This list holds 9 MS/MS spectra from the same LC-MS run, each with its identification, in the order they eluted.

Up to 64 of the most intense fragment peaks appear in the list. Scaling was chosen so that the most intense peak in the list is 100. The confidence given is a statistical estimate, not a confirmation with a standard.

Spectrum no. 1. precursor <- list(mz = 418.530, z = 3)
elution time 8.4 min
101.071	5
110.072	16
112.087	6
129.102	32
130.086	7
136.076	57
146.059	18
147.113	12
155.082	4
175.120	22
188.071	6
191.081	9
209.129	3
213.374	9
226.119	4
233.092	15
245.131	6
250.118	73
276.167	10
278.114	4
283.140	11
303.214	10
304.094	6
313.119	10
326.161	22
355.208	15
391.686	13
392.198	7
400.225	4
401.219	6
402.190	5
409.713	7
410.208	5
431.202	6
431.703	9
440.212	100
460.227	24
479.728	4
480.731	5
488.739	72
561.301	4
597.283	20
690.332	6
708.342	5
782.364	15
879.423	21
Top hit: NYPPGQHGNNR (0.99)
Neutral mass: 1252.568 Da
Ion assignments:
ion	m/z
y_1	175.120
y_4	460.227
y_5	597.283
y_7	782.364
y_7++	391.686
y_8	879.423
y_8++	440.212
y_9++	488.739
y_9+++	326.161
b_2	278.114
y_8-NH3++	431.703
a_2	250.118
int. PG	155.082
int. PGQ	283.140
immonium Q	101.071
immonium H	110.072
immonium R-NH3	112.087
immonium Y	136.076

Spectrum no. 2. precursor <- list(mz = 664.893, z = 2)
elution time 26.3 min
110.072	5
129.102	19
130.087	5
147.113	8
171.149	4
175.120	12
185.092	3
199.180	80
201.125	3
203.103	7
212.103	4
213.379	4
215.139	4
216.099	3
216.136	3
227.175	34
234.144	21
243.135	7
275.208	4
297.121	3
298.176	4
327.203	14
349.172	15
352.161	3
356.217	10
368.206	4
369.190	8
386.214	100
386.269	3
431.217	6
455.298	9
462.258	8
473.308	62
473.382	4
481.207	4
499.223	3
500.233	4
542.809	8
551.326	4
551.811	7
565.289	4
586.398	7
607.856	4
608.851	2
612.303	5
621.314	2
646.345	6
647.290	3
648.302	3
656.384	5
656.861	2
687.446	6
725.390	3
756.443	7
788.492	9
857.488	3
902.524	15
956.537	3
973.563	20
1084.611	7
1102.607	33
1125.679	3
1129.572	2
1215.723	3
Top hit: LIEANTTIPTKK (0.99)
Neutral mass: 1327.771 Da
Ion assignments:
ion	m/z
y_1	147.113
y_2	275.208
y_4	473.308
y_5	586.398
y_6	687.446
y_7	788.492
y_8	902.524
y_9	973.563
y_10	1102.607
y_10++	551.811
b_2	227.175
b_3	356.217
y_1-H2O	129.102
y_1-NH3	130.087
y_4-H2O	455.298
y_9-NH3	956.537
y_10-H2O	1084.611
y_10-H2O++	542.809
b_7-H2O	725.390
a_2	199.180
precursor-NH3++	656.384
int. TT-H2O	185.092
int. TT	203.103
int. TI	215.139
int. NT	216.099
int. IE	243.135
int. PTK	327.203

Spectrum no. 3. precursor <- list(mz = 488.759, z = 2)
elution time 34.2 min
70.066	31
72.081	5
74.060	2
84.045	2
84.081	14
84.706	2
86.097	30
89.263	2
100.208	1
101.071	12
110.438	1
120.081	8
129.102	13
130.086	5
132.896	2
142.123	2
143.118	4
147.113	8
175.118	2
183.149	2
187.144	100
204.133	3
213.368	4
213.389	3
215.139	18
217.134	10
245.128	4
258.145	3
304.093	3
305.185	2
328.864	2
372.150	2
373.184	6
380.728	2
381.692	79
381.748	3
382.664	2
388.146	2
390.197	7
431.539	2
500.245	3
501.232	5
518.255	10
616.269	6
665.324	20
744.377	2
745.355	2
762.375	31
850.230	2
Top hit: TLPFQNEK (0.99)
Neutral mass: 975.503 Da
Ion assignments:
ion	m/z
y_1	147.113
y_3	390.197
y_4	518.255
y_5	665.324
y_6	762.375
y_6++	381.692
b_2	215.139
y_1-H2O	129.102
y_1-NH3	130.086
y_2-H2O	258.145
y_4-H2O	500.245
y_4-NH3	501.232
y_6-NH3	745.355
a_1	74.060
a_2	187.144
int. PF-CO	217.134
int. PF	245.128
int. QNE	372.150
int. PFQ	373.184
int. PFQNE	616.269
immonium P	70.066
immonium E-H2O	84.045
immonium K-NH3	84.081
immonium L/I	86.097
immonium Q	101.071
immonium F	120.081

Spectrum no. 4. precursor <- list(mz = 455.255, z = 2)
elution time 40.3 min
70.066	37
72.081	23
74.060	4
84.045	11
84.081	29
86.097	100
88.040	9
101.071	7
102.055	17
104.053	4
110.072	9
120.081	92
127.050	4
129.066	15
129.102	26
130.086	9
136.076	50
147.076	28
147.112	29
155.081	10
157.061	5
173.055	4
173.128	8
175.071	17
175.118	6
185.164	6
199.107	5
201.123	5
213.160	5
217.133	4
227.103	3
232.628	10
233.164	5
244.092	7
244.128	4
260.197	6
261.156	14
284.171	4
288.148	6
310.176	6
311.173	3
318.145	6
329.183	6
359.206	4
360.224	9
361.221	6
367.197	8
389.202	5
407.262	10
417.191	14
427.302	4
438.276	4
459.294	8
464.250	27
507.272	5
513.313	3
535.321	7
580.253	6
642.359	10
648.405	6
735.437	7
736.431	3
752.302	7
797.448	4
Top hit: SSSLQFLK (0.99)
Neutral mass: 908.495 Da
Ion assignments:
ion	m/z
y_1	147.112
y_2	260.197
y_3	407.262
y_4	535.321
y_5	648.405
y_6	735.437
b_2	175.071
y_1-H2O	129.102
y_1-NH3	130.086
b_2-H2O	157.061
b_3-H2O	244.092
a_2	147.076
int. SLQ-H2O	311.173
int. SLQ	329.183
immonium Q-NH3	84.045
immonium K-NH3	84.081
immonium L/I	86.097
immonium Q	101.071
immonium F	120.081
Probably mixed in: RMEYDGFPGYK [z=3] - b_2 288.148, y_2 310.176, y_3 367.197, b_3 417.191, y_4 464.250, b_4 580.253, b_6 752.302

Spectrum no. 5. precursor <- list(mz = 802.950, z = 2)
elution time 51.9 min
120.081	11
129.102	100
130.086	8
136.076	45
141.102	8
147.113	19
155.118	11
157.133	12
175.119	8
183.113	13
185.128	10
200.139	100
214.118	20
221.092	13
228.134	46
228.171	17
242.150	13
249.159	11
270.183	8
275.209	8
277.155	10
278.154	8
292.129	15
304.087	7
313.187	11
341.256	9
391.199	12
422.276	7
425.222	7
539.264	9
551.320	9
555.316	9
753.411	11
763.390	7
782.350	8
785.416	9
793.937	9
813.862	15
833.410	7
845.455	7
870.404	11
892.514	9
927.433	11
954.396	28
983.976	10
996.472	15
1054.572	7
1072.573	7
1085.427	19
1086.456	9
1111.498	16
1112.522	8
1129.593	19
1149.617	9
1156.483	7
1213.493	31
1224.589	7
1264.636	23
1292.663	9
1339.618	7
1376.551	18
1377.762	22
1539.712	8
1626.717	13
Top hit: VKIDQELLDEFKK (0.99)
Neutral mass: 1603.885 Da
Ion assignments:
ion	m/z
y_1	147.113
y_2	275.209
y_3	422.276
y_4	551.320
y_7	892.514
y_9	1149.617
y_10	1264.636
y_12++	753.411
b_2	228.171
b_3	341.256
b_9	1054.572
y_1-H2O	129.102
y_1-NH3	130.086
precursor-H2O++	793.937
immonium F	120.081
Probably mixed in: IAGAELNISAEDIDYSNKAEER [z=3] - y_1 175.119, b_2 185.128, b_3 242.150, b_4 313.187, b_6 555.316, y_7 833.410, y_8 996.472, y_9 1111.498, y_10 1224.589, y_11 1339.618, y_14 1626.717

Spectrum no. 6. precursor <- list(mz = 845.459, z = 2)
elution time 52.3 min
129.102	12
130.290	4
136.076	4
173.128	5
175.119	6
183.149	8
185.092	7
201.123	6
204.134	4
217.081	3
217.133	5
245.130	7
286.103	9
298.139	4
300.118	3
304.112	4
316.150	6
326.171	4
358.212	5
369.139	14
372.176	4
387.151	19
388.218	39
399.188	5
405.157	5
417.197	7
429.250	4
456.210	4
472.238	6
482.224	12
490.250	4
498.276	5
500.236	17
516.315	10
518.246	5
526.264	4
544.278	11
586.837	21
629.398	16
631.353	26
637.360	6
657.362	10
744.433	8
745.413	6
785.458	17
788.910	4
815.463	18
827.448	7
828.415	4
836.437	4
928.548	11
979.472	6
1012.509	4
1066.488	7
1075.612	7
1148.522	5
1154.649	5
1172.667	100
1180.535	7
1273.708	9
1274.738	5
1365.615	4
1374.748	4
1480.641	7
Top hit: ISDTTPFLADLKPSGK (0.98)
Neutral mass: 1688.903 Da
Ion assignments:
ion	m/z
y_2	204.134
y_4	388.218
y_5	516.315
y_6	629.398
y_7	744.433
y_8	815.463
y_9	928.548
y_10	1075.612
y_11	1172.667
y_11++	586.837
y_12	1273.708
y_12++	637.360
y_13	1374.748
y_15++	788.910
b_2	201.123
b_3	316.150
b_4	417.197
b_5	518.246
y_1-H2O	129.102
y_11-H2O	1154.649
b_3-H2O	298.139
b_4-H2O	399.188
b_5-H2O	500.236
a_2	173.128
a_5	490.250
int. PS	185.092
int. DT	217.081
int. PF-CO	217.133
int. PF	245.130
int. SDT-H2O	286.103
int. SDT	304.112
int. PFL	358.212
int. PFLA	429.250
int. PFLAD	544.278
int. PFLADL	657.362

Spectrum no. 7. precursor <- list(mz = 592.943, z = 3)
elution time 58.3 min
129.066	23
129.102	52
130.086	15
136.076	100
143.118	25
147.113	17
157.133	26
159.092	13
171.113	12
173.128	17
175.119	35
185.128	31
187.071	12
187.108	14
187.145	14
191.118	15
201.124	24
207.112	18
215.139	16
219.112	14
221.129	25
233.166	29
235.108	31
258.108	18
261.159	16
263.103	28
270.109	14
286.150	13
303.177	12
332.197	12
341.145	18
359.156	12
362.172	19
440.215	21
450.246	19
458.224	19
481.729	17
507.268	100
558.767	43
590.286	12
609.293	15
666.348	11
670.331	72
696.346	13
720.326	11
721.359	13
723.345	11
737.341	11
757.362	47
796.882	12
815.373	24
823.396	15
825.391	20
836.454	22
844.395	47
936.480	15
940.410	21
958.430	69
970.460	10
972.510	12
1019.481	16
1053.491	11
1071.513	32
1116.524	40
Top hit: AGETVFDVNSSYGFQR (0.99)
Neutral mass: 1775.807 Da
Ion assignments:
ion	m/z
y_1	175.119
y_2	303.177
y_3	450.246
y_4	507.268
y_5	670.331
y_6	757.362
y_7	844.395
y_8	958.430
b_2	129.066
b_3	258.108
b_4	359.156
b_5	458.224
b_7	720.326
y_2-NH3	286.150
b_4-H2O	341.145
b_5-H2O	440.215
int. TV-CO	173.128
int. GE	187.071
int. TV	201.124
int. FD-CO	235.108
int. FD	263.103
int. VFD	362.172
immonium Y	136.076
Probably mixed in: IAFLDTPGHEAFTAMR [z=3] - b_2 185.128, b_3 332.197, y_6 696.346, y_7 825.391, y_10 1116.524

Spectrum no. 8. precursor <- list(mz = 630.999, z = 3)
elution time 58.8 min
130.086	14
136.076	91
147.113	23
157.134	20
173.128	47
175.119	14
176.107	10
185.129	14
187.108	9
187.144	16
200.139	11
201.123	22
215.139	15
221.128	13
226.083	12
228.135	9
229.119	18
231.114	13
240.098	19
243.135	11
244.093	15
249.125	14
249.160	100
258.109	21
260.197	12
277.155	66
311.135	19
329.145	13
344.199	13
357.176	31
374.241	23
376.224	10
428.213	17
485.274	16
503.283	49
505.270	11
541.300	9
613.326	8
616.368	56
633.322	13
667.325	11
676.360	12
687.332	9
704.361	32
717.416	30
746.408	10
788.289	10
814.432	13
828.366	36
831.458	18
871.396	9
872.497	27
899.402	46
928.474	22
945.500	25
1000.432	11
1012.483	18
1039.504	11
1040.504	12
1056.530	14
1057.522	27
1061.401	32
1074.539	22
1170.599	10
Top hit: YLVEQAIENNTIENIK (0.99)
Neutral mass: 1889.975 Da
Ion assignments:
ion	m/z
y_1	147.113
y_2	260.197
y_3	374.241
y_4	503.283
y_5	616.368
y_6	717.416
y_7	831.458
y_8	945.500
y_9	1074.539
b_2	277.155
b_3	376.224
b_4	505.270
b_5	633.322
b_6	704.361
y_1-NH3	130.086
y_4-H2O	485.274
y_7-NH3	814.432
y_9-H2O	1056.530
y_9-NH3	1057.522
y_10-NH3	1170.599
b_6-NH3	687.332
b_8-H2O	928.474
a_2	249.160
int. AI-CO	157.134
int. AI	185.129
int. TI-CO	187.144
int. NI-CO	200.139
int. VE-CO	201.123
int. TI	215.139
int. EN-H2O	226.083
int. NI	228.135
int. VE	229.119
int. EQ-H2O	240.098
int. IE	243.135
int. EN	244.093
int. EQ	258.109
int. EQA-H2O	311.135
int. EQA	329.145
int. VEQ	357.176
int. VEQA	428.213
immonium Y	136.076

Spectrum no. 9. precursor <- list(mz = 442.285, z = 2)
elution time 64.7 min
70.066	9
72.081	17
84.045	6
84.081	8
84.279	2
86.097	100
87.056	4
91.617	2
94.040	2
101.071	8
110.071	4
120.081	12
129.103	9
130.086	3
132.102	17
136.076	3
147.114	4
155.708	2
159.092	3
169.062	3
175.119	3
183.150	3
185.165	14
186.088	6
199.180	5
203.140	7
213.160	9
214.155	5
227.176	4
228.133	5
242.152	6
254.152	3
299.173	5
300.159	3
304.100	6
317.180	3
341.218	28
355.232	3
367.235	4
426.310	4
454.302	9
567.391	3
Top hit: LVQIINAL (0.99)
Neutral mass: 882.555 Da
Ion assignments:
ion	m/z
y_1	132.102
y_2	203.140
y_3	317.180
b_2	213.160
b_3	341.218
b_4	454.302
b_5	567.391
y_3-H2O	299.173
y_3-NH3	300.159
a_2	185.165
a_4	426.310
int. NA	186.088
int. II-CO	199.180
int. QI-CO	214.155
int. II	227.176
int. VQ	228.133
int. QI	242.152
int. QII	355.232
immonium V	72.081
immonium Q-NH3	84.045
immonium L/I	86.097
immonium N	87.056
immonium Q	101.071

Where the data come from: The material is from Maribacter sp. MAR_2009_72. The study asks how particle-associated Maribacter strains degrade laminarin without a canonical polysaccharide utilization locus. Maribacter sp. MAR_2009_72 was grown on limiting casamino acids alone or with added laminarin, glucose or galactose, in triplicate cultures, and whole-cell proteomes were compared. The protease used was trypsin. Fragmentation was carried out by HCD, with Q Exactive HF as the instrument.